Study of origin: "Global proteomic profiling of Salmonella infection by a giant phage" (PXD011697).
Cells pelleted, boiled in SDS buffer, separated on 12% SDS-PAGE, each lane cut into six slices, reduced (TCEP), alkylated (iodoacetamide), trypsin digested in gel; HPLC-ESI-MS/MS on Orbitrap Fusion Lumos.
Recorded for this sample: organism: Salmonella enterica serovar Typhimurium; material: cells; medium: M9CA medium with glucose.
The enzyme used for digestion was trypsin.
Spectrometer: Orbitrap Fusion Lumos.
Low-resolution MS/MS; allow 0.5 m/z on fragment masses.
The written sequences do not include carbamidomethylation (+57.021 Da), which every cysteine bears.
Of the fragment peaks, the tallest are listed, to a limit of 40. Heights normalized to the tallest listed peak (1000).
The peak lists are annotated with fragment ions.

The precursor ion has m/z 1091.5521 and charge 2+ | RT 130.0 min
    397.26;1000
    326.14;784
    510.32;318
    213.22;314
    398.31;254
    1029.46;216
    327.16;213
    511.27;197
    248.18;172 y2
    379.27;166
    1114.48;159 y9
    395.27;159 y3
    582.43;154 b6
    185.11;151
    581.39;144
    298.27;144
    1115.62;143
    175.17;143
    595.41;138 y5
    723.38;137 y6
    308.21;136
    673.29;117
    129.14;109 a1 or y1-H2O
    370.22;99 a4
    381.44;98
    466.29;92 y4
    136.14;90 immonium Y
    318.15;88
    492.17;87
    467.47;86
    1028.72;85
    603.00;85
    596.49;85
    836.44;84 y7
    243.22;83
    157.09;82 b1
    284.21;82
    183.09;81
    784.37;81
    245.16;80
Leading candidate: [Carbamyl]-LGLALAEDEIDYLQEAFTK
Estimated confidence: 0.85
Mods: carbamylation on the N-terminus; Calculated mass: 2181.0841 Da; Precursor error: +2.5 ppm; Explained intensity: 21%; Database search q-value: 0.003; Residues the ladder does not order: G2-A6, E7-I10, D11-Y12, T18-K19